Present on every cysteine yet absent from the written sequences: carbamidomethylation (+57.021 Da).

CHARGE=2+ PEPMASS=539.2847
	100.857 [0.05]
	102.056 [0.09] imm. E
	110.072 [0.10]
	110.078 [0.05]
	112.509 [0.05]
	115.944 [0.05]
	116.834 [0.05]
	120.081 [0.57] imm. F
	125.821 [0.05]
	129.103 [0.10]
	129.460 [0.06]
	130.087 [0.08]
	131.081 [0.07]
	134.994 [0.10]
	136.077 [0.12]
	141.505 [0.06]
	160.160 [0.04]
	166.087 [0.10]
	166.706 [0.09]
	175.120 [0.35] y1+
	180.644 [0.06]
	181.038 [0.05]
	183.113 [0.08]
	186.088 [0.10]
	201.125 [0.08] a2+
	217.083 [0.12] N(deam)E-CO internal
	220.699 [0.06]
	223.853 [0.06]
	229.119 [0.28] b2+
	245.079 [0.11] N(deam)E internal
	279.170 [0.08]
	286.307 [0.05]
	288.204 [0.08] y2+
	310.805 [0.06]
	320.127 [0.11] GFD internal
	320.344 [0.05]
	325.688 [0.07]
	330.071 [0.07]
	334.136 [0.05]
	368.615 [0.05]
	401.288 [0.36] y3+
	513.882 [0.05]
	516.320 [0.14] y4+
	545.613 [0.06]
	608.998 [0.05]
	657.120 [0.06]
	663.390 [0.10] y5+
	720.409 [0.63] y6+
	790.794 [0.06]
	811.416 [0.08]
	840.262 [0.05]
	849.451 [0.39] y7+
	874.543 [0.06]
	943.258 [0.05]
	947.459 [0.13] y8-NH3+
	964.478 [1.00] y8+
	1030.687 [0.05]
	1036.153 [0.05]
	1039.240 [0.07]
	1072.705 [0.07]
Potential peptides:
* IN(deam)EGFDLLR (high)
Modified residues: deamidation on N2
Elemental formula: C48H76N12O16
Error: +4.3 ppm
Intensity explained: 61%
From protein: Alcohol dehydrogenase 1C (ADH1C, P00326)
Residues: 356-364
Species: Homo sapiens
Neutral mass: 1076.555 Da
Residues the ladder does not order: none

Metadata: Material from Homo sapiens was analysed. Conditions of this sample: clinical group: histologically normal; time: adult; material: liver; extract: basic reversed-phase peptide fractionation; method: basic reversed-phase fractionation, LTQ Orbitrap Velos; fraction: 06. For digestion, trypsin was used. Dissociation method: HCD.